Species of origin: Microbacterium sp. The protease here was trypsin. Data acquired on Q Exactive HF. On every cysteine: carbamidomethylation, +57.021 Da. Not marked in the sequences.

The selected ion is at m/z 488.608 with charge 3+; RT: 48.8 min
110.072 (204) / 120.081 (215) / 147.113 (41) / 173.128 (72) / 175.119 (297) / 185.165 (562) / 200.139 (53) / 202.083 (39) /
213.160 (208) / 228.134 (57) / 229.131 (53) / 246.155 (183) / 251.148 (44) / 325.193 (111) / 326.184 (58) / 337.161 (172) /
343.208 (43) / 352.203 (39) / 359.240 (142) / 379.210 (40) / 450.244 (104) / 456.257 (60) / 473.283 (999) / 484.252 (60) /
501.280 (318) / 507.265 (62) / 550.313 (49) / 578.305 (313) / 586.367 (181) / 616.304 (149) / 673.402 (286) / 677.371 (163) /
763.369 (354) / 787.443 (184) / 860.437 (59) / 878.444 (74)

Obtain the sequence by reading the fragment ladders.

With m/z 488.608 and charge 3+, the precursor has a neutral mass of 1462.802 Da.

From a start of water plus a proton (19.018), the y ions read from the C-terminal end:
y1 175.119: +156.101 = R
y2 246.155: +71.036 = A
y3 359.240: +113.085 = L/I
y4 473.283: +114.043 = N
y5 586.367: +113.084 = L/I
y6 673.402: +87.035 = S
y7 787.443: +114.041 = N
Beyond the last y ion, up to the whole peptide (MH+): 676.37 = an unassigned stretch

From a start of one proton (1.007), the b ions read from the N-terminal end:
b ion 337.161: +336.154 = an unassigned stretch
b ion 450.244: +113.083 = L/I
b ion 507.265: +57.021 = G
b ion 578.305: +71.040 = A
b ion 677.371: +99.066 = V
b ion 878.444: +201.073 = a gap that could be N + S

Sequence with mass gaps: [336.154]LGAVNSLNLAR. Read L as L or I.

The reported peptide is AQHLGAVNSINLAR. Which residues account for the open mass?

Gap 336.154 -> AQH (336.155)
The peptide's calculated mass is 1462.800 Da.

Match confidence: high, 99%
Peak annotations:
- y1, 175.119
- y2, 246.155
- y3, 359.240
- y4, 473.283
- y5, 586.367
- y6, 673.402
- y7, 787.443
- b3, 337.161
- b4, 450.244
- b5, 507.265
- b6, 578.305
- b7, 677.371
- b9, 878.444
- y2-NH3, 229.131
- y4-NH3, 456.257
- b9-H2O, 860.437
- a6, 550.313
- int(IN-CO), 200.139
- int(NS), 202.083
- int(IN), 228.134
- int(HL), 251.148
- int(QHL), 379.210
- imm(H), 110.072